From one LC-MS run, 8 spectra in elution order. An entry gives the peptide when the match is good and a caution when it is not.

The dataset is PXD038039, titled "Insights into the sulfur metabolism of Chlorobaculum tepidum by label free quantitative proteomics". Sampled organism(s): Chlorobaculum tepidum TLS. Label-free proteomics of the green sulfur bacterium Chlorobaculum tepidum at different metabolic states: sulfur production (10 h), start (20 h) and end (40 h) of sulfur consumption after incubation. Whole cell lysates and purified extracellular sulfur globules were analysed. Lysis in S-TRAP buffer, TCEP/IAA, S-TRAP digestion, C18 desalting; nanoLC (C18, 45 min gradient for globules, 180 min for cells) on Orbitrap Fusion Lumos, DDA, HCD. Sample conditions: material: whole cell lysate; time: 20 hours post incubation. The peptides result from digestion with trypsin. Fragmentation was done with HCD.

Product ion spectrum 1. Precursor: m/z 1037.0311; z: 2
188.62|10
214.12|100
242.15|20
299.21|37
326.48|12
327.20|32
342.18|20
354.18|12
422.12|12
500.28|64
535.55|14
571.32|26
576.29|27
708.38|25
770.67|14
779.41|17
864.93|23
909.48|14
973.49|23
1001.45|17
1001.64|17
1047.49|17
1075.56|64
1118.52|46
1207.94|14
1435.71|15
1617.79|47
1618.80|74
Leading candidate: AAAIQPSAESAPQAAHAPQQK as its M+1 isotope (strong, 90%)
Protein's organism: Chlorobaculum tepidum
Annotated peaks: 214.12: b3, 242.15: int(IQ), 299.21: a4, 327.20: b4, 354.18: int(PQQ), 500.28: y4, 571.32: y5, 576.29: int(PQAAHA), 708.38: y6, 779.41: y7, 1075.56: y10, 1617.79: y16, 1618.80: y16 M+1

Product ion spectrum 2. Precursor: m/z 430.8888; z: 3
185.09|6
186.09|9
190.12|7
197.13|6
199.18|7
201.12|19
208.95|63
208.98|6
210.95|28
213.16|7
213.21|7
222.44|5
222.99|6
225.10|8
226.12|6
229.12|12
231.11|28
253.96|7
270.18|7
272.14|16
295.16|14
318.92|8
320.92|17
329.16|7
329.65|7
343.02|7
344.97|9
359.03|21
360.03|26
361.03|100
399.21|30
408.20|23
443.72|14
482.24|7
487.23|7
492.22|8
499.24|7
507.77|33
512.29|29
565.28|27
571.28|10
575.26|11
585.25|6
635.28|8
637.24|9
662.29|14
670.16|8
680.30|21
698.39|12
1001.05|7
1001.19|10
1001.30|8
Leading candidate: RN[+0.9840]GYTSVISHR (very strong, 99%)
Protein's organism: Chlorobaculum tepidum
Annotated peaks: 272.14: b2, 329.16: b3, 399.21: y3, 492.22: b4, 512.29: y4, 575.26: b5-H2O, 662.29: b6-H2O, 680.30: b6, 698.39: y6

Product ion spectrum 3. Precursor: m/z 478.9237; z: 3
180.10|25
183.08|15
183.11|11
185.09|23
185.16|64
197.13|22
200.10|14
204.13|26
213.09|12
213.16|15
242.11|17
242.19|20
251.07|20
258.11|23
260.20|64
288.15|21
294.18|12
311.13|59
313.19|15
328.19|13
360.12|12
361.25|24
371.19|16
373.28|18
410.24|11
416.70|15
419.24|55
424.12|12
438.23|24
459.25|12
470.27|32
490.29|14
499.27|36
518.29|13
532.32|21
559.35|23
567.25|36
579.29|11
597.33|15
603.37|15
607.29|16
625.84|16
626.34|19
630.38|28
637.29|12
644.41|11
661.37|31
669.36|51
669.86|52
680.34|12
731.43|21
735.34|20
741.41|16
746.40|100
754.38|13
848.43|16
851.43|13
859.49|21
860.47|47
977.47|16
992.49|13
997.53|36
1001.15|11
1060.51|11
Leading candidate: PSGPVHEQLETLK (very strong, 99%)
Protein's organism: Chlorobaculum tepidum
Annotated peaks: 185.09: b2, 242.11: b3, 242.19: y2-H2O, 260.20: y2, 288.15: b6++, 361.25: y3, 371.19: int(EQL), 410.24: a5, 416.70: b8++, 438.23: b5, 490.29: y4, 499.27: y8++, 579.29: b11-H2O++, 597.33: y10++, 603.37: y5, 625.84: y11++, 626.34: y11++ M+1, 669.36: y12++, 669.86: y12++ M+1, 731.43: y6, 860.47: y7, 997.53: y8

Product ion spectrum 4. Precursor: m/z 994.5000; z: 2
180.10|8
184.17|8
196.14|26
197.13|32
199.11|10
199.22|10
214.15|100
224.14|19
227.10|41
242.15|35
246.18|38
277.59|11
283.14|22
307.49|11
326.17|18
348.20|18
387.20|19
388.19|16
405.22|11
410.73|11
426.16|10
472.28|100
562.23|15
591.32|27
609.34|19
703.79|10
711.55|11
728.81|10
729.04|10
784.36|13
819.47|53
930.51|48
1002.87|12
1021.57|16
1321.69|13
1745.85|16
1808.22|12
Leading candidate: QIYFDNNATTPLHPEVK as its M+1 isotope (strong, 85%)
Protein's organism: Chlorobaculum tepidum
Annotated peaks: 199.11: int(TP), 214.15: a2, 224.14: b2-H2O, 227.10: int(PE), 242.15: b2, 246.18: y2, 326.17: int(PEV), 348.20: int(PLH), 387.20: b3-H2O, 388.19: b3-NH3, 405.22: b3, 426.16: int(YFD), 472.28: y4, 591.32: y5-H2O, 609.34: y5, 819.47: y7, 1021.57: y9, 1745.85: y15

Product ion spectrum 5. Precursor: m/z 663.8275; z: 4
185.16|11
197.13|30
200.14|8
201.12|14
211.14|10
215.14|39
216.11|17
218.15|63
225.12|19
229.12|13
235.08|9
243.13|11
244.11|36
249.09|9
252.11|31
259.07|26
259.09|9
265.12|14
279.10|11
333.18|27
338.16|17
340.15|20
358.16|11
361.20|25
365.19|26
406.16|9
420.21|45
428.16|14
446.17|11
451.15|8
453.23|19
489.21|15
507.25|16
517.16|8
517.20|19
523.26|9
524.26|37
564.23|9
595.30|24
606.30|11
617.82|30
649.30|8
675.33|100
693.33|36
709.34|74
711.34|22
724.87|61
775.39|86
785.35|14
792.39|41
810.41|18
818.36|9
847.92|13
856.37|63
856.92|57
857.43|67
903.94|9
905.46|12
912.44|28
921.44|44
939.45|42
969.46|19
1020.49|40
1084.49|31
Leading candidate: NHIGTTSVEYTVDVTREEISTGSR as its M+1 isotope (strong, 90%)
Protein's organism: Chlorobaculum tepidum
Annotated peaks: 201.12: int(TV), 215.14: int(EI-CO), 225.12: int(EI-H2O), 229.12: int(VE), 235.08: b2-NH3, 243.13: int(EI), 252.11: b2, 259.09: int(EE), 265.12: int(YT), 365.19: b3, 507.25: y5, 523.26: b5, 524.26: b5 M+1, 606.30: b6-H2O, 617.82: y11++, 675.33: y12++, 693.33: b7-H2O, 711.34: b7, 724.87: y13++, 775.39: y14++, 810.41: b8, 847.92: y15-H2O++, 856.92: y15++, 857.43: y15++ M+1, 912.44: y16-H2O++, 921.44: y16++, 939.45: b9

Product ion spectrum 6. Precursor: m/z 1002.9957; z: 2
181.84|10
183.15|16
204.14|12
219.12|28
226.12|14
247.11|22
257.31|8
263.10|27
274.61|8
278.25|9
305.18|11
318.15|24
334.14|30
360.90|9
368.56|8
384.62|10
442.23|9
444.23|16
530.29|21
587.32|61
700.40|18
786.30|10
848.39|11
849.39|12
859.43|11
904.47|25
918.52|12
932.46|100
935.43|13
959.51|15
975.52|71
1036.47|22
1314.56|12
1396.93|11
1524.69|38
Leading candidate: M[+15.9949]VAEAAGNDIVFAIGPAGTGK (strong, 90%)
Protein's organism: Chlorobaculum tepidum
Annotated peaks: 204.14: y2, 219.12: a2, 226.12: int(GPA), 247.11: b2, 305.18: y3, 318.15: b3, 442.23: int(NDIV), 530.29: y6, 587.32: y7, 700.40: y8, 918.52: y10

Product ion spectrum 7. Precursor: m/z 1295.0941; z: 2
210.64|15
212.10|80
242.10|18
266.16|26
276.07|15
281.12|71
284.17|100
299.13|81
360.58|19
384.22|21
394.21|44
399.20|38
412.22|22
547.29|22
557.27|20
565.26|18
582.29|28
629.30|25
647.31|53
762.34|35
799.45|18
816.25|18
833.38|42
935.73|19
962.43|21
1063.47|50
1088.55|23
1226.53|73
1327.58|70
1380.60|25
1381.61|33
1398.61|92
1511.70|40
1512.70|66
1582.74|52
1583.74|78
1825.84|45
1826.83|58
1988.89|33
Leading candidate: TSPNSLYNEALATYTEADTFDHK as its M+1 isotope (very strong, 99%)
Protein's organism: Chlorobaculum tepidum
Annotated peaks: 212.10: int(PN), 266.16: y2-H2O, 281.12: int(SPN-H2O), 284.17: y2, 299.13: int(SPN), 399.20: y3, 412.22: int(PNSL), 582.29: b6-H2O, 629.30: y5-H2O, 647.31: y5, 762.34: y6, 833.38: y7, 962.43: y8, 1063.47: y9, 1226.53: y10, 1327.58: y11, 1380.60: y12-H2O, 1398.61: y12, 1511.70: y13, 1512.70: y13 M+1, 1582.74: y14, 1583.74: y14 M+1, 1825.84: y16, 1826.83: b17, 1988.89: y17

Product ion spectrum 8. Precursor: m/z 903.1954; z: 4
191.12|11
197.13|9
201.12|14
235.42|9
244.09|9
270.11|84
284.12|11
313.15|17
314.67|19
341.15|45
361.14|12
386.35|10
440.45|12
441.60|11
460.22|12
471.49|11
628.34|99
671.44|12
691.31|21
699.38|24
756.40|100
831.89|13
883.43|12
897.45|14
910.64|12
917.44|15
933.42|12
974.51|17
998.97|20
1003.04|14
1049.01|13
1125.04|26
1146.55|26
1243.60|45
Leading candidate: VMKDSTDVAEYLLTEHYVATVPGDAFGAPENLR as its M+1 isotope (weak, 60%)
Annotated peaks: 197.13: int(VP), 201.12: int(TV), 244.09: int(EN), 270.11: int(PGD), 314.67: y5++, 341.15: int(PEN), 628.34: y5, 699.38: y6, 756.40: y7, 974.51: y9, 1125.04: b20-H2O++, 1146.55: y11, 1243.60: y12